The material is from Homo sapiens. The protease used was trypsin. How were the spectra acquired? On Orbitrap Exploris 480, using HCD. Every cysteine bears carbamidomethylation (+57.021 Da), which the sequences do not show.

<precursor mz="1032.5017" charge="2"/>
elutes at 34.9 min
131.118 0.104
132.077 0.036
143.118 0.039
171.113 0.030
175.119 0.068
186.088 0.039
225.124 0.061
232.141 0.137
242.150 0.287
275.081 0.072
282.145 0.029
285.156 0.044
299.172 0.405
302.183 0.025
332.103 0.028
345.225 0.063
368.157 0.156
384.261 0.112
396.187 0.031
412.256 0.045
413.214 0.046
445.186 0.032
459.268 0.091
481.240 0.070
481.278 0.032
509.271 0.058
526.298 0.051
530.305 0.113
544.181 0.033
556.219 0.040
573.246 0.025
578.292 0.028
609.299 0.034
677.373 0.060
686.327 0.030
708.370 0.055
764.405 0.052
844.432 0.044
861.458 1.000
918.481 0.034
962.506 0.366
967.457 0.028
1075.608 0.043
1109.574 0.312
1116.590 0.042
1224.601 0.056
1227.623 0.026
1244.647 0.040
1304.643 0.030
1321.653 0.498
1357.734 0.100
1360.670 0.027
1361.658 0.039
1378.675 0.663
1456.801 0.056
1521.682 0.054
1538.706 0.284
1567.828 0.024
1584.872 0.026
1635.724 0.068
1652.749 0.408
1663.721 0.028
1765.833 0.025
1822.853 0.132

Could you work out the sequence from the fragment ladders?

Neutral mass 2062.989 Da (precursor m/z 1032.5017, 2+).

y ladder from the C-terminus, baseline water + proton = 19.018:
y1 175.119: +156.101 = R
y2 232.141: +57.022 = G
y3 345.225: +113.084 = L/I
y4 459.268: +114.043 = N
y5 530.305: +71.037 = A
y6 677.373: +147.068 = F
y7 764.405: +87.032 = S
y8 861.458: +97.053 = P
y9 962.506: +101.048 = T
y10 1109.574: +147.068 = F
y11 1224.601: +115.027 = D
y12 1321.653: +97.052 = P
y13 1378.675: +57.022 = G
y14 1538.706: +160.031 = C(+57.02)
y15 1652.749: +114.043 = N
y16 1765.833: +113.084 = L/I
y17 1822.853: +57.020 = G
What remains between the final y ion and the whole peptide (MH+)? 241.14 = a gap that fits L/I + Q (order open)

b ions in order from the N-terminus, measured from a proton (1.007):
b2 242.150: +241.143 = a gap that fits L/I + Q (order open)
b3 299.172: +57.022 = G
b4 412.256: +113.084 = L/I
b5 526.298: +114.042 = N
b6 686.327: +160.029 = C(+57.02)

Result: {241.143}GLNCGPDFTPSFANLGR, incomplete where a mass is shown. Leu and Ile weigh the same, so both are written L.

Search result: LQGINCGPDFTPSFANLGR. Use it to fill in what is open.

LQ weighs 241.143, for the gap of 241.143.
Whole peptide: calculated 2062.989 Da, measured 2062.989.

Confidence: secure
Labelled peaks: 143.118 internal GI-28; 171.113 internal GI; 175.119 y1; 186.088 internal QG; 225.124 b2-17; 232.141 y2; 242.150 b2; 275.081 internal NC; 282.145 b3-17; 285.156 internal GIN; 299.172 b3; 332.103 internal NCG; 345.225 y3; 384.261 a4; 412.256 b4; 413.214 internal QGIN; 445.186 internal GINC; 459.268 y4; 509.271 b5-17; 526.298 b5; 530.305 y5; 677.373 y6; 686.327 b6; 764.405 y7; 844.432 y8-17; 861.458 y8; 962.506 y9; 1109.574 y10; 1224.601 y11; 1321.653 y12; 1360.670 y13-18; 1361.658 y13-17; 1378.675 y13; 1521.682 y14-17; 1538.706 y14; 1635.724 y15-17; 1652.749 y15; 1765.833 y16; 1822.853 y17